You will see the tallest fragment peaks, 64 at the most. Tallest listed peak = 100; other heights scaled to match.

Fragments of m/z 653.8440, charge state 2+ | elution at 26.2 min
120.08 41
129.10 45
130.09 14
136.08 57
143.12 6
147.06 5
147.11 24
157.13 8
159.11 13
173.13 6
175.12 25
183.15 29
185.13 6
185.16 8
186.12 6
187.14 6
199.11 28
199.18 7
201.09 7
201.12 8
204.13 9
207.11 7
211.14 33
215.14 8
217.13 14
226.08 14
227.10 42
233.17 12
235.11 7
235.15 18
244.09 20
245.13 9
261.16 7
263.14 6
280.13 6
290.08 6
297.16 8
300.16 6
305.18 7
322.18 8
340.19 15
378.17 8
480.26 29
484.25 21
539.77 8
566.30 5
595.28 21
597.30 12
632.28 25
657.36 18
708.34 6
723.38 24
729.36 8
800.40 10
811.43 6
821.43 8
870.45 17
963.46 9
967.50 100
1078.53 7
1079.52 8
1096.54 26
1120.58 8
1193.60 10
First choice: LPEPFKDYAAR (0.99)
Chemical formula: C61H91N15O17 | Calculated monoisotopic mass: 1305.6717 Da | Precursor mass error: +1.3 ppm | Matched intensity: 60% | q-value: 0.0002 | Precursor neutral mass: 1305.673 Da | Stretches of unproven order: Y8-A10
Labelled peaks: immonium F 120.08, immonium Y 136.08, y1 175.12, a2 183.15, internal PE-CO 199.11, internal YA-CO 207.11, b2 211.14, internal PF-CO 217.13, internal PE 227.10, internal YA 235.11, internal PF 245.13, b3-H2O 322.18, b3 340.19, y4 480.26, y8²⁺ 484.25, y9-H2O²⁺ 539.77, b5-H2O 566.30, y5 595.28, y10²⁺ 597.30, y6 723.38, y7 870.45, y8 967.50, y9-H2O 1078.53, y9-NH3 1079.52, y9 1096.54, y10 1193.60

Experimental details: Proteins were digested with trypsin. How were the spectra acquired? On Q Exactive HF, using HCD.